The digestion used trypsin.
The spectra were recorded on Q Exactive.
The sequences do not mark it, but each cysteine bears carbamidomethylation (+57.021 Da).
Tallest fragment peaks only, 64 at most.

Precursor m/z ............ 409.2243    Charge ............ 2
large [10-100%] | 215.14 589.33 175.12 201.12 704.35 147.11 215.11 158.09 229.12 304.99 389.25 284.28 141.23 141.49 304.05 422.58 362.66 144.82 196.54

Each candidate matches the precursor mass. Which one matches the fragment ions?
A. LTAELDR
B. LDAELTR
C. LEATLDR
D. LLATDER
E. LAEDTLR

(B)

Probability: 95%
Explained peaks: y1-NH3 at 158.09, y1 at 175.12, a2 at 201.12, b2 at 229.12, y3 at 389.25, y5 at 589.33, y6 at 704.35